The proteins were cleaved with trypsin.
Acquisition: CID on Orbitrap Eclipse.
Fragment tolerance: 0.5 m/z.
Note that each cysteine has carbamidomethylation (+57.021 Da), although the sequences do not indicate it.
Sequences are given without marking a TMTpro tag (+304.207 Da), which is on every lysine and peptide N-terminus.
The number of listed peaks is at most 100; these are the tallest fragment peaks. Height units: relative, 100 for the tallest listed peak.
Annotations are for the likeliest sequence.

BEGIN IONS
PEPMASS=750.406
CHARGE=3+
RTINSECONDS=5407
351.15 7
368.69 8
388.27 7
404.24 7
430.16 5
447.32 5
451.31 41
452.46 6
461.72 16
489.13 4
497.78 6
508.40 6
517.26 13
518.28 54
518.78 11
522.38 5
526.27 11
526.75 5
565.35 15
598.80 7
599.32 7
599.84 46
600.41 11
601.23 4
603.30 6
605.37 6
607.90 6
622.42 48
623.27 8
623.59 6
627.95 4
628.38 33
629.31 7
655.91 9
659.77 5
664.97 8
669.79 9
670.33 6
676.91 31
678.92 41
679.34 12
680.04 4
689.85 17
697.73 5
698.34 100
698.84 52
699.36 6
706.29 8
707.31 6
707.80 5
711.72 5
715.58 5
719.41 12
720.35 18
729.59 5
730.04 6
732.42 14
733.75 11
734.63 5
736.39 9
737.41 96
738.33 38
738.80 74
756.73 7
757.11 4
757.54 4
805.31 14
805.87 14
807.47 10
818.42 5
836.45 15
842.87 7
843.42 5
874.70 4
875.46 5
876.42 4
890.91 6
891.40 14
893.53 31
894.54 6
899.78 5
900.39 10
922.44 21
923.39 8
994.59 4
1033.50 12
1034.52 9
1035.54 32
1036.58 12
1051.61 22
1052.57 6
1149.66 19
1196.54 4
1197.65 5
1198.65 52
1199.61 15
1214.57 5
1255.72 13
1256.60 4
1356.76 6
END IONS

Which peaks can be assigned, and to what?
451.31: y1; 452.46: y1+i; 461.72: b6(2+); 497.78: y7(2+); 517.26: y8-H2O(2+); 526.27: y8(2+); 565.35: y2; 599.84: b8(2+); 607.90: y9(2+); 622.42: y3; 628.38: b9(2+); 669.79: b10-H2O(2+); 678.92: b10(2+); 698.34: b11-H2O(2+); 719.41: b4-NH3 or y4-H2O; 720.35: y4-NH3; 736.39: b4; 737.41: y4; 738.33: y4+i; 807.47: b5; 818.42: y5-H2O; 836.45: y5; 875.46: y6-H2O; 893.53: y6; 900.39: b15(2+); 922.44: b6; 923.39: b6+i; 994.59: y7; 1035.54: b7; 1036.58: b7+i; 1051.61: y8; 1052.57: y8+i; 1197.65: y9-NH3; 1198.65: b8; 1199.61: b8+i; 1214.57: y9; 1255.72: b9; 1256.60: b9+i; 1356.76: b10

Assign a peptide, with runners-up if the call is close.
GNFLADLYGTGVDGNK (confidence 0.99)

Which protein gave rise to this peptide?
Dipeptide-binding ABC transporter, periplasmic substrate-binding component (KY5_5211, A0A291QEU3), residues 448 to 463.

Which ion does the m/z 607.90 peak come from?
The peak at m/z 607.90 is the ion y9(2+), which here means the last 9 residues (YGTGVDGNK), charge 2+.